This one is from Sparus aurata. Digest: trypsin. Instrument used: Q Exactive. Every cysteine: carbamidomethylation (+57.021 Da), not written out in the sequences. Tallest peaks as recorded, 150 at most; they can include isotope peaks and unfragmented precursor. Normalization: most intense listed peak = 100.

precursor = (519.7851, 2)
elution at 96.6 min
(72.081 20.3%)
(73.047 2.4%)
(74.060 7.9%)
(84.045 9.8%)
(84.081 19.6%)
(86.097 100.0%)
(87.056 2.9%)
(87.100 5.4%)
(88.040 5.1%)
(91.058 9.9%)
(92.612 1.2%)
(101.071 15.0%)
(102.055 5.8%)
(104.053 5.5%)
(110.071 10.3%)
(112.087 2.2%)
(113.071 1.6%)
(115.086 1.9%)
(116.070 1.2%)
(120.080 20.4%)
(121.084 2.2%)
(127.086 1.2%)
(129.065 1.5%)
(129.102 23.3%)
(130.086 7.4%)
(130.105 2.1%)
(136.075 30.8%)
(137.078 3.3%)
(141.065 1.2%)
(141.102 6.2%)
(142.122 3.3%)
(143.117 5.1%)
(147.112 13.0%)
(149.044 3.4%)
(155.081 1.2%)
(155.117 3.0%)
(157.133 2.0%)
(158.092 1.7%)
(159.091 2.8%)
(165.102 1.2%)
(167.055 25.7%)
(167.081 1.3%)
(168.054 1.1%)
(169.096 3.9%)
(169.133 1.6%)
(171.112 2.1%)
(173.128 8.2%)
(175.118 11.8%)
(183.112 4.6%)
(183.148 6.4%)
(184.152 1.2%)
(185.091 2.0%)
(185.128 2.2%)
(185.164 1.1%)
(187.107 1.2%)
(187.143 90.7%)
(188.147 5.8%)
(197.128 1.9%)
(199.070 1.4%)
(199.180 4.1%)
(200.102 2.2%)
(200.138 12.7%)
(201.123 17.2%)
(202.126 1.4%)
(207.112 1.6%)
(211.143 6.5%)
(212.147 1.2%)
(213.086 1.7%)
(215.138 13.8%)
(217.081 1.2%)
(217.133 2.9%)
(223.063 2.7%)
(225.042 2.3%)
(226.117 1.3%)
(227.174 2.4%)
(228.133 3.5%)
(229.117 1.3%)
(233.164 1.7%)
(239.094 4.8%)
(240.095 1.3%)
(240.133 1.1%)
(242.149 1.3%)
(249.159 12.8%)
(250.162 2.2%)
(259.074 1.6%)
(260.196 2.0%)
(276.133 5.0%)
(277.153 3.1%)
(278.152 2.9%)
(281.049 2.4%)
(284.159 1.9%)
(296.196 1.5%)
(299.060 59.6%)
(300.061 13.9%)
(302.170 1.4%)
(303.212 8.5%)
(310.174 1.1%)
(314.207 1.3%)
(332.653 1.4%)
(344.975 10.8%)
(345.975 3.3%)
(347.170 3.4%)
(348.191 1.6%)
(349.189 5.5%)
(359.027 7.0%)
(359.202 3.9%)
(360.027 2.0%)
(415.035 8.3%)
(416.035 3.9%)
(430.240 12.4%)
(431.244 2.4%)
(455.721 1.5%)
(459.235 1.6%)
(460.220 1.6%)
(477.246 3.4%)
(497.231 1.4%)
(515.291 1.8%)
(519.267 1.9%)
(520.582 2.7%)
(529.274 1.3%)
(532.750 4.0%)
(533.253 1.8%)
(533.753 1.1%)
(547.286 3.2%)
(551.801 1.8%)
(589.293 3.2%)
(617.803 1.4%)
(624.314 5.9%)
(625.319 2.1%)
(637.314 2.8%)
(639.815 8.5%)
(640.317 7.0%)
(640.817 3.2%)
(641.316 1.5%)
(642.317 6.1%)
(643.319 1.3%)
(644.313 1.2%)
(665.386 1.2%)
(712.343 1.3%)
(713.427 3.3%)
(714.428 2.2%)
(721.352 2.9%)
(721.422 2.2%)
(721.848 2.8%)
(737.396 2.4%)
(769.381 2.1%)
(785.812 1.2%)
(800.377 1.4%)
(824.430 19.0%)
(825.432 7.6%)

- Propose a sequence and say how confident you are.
  TISLFQAMK
Assignment confidence: 99%
Alternatives: nothing close

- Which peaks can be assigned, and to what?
  147.112 [y1] | 278.152 [y2] | 349.189 [y3] | 477.246 [y4] | 624.314 [y5] | 737.396 [y6] | 824.430 [y7] | 215.138 [b2] | 302.170 [b3] | 129.102 [y1-H2O] | 130.086 [y1-NH3] | 459.235 [y4-H2O] | 460.220 [y4-NH3] | 197.128 [b2-H2O] | 284.159 [b3-H2O] | 74.060 [a1] | 187.143 [a2] | 296.196 [internal-ISL-H2O] | 314.207 [internal-ISL] | 347.170 [internal-FQA] | 348.191 [internal-SLF] | 84.045 [Q-NH3 immonium] | 84.081 [K-NH3 immonium] | 86.097 [L/I immonium] | 101.071 [Q immonium] | 104.053 [M immonium] | 120.080 [F immonium] | 87.100 [L/I immonium 13C] | 121.084 [F immonium 13C] | 130.105 [y1-H2O 13C] | 188.147 [a2 13C] | 625.319 [y5 13C] | 825.432 [y7 13C]

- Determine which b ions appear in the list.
  b2 and b3.

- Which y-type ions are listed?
  y1, y2, y3, y4, y5, y6 and y7.